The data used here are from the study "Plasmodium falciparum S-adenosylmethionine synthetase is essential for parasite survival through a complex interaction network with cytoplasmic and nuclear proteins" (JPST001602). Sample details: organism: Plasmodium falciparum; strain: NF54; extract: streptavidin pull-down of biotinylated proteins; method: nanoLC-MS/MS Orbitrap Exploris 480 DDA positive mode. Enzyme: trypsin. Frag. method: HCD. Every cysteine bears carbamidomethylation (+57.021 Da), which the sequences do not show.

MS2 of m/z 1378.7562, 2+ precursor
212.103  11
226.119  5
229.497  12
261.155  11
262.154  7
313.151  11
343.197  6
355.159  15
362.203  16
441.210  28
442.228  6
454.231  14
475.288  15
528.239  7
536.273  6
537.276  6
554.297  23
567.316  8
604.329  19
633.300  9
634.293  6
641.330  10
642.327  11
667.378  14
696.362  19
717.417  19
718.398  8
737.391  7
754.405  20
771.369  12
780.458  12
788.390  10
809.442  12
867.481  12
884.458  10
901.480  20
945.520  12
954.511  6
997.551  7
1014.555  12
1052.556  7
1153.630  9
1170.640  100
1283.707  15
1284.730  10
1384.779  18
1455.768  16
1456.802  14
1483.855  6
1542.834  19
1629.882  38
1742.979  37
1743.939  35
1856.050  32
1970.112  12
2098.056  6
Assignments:
212.103  internal PN
226.119  internal PQ
261.155  b2
313.151  internal PNT
343.197  internal TQI
355.159  internal PQE
362.203  y3
441.210  internal PNTQ
454.231  internal PQEV
475.288  y4
554.297  internal PNTQI
567.316  internal PQEVL
604.329  y5
642.327  b6-H2O
667.378  internal PNTQII
717.417  y6
771.369  b7-NH3
788.390  b7
884.458  b8-NH3
901.480  b8
945.520  y8
997.551  b9-NH3
1014.555  b9
1153.630  y10-NH3
1170.640  y10
1283.707  y11
1384.779  y12
1455.768  b14-H2O
1542.834  y14
1629.882  y15
1742.979  y16
1856.050  y17
Rank 1: FLSPNTQIILSSATLPQEVLEITNK
P(correct): 99%
Not ruled out: none in contention
Modified residues: none | Chemical formula: C124H206N30O40 | Error: -1.1 ppm | Share of listed intensity explained: 70% | Cleavages seen: 14 of 24 | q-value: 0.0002 | Precursor neutral mass: 2755.498 Da | Order taken from the database: F1-L2, S3-Q7, S12-A13, P16-Q17, E18-V19, T23-K25